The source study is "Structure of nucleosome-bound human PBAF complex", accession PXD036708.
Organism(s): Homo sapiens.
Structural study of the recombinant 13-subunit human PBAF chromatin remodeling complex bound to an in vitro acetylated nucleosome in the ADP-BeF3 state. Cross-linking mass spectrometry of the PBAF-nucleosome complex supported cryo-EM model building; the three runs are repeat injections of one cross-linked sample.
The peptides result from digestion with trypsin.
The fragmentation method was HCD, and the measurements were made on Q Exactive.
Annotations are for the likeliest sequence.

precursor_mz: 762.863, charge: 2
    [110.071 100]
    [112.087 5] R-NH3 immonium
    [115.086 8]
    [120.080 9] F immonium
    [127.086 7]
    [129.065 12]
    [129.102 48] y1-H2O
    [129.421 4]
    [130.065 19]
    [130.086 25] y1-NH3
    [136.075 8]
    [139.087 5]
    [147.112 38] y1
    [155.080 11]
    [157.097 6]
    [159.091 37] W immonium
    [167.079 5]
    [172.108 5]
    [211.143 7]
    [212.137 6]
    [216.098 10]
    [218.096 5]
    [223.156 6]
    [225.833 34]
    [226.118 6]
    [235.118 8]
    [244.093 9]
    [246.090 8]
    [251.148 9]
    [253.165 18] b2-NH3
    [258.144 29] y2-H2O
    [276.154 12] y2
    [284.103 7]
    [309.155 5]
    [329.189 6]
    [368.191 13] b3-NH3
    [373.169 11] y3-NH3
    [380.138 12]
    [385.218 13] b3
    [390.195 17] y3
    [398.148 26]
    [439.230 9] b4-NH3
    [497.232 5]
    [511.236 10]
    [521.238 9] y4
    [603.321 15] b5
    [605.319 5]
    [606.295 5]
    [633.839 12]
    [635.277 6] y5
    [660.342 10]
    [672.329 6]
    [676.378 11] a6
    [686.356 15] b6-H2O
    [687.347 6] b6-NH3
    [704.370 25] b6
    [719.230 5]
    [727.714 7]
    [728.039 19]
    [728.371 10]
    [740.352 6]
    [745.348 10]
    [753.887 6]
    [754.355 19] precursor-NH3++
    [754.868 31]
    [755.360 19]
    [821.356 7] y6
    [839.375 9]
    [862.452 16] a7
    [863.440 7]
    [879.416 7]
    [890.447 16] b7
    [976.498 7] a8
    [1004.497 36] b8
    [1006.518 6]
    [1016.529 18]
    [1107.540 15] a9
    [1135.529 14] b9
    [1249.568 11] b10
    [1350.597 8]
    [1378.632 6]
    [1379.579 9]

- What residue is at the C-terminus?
  K (lysine).

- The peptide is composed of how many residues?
  12 residues in total.

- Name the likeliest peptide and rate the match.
  LRDAFTWNMNEK
Match probability: 0.99
Also possible: none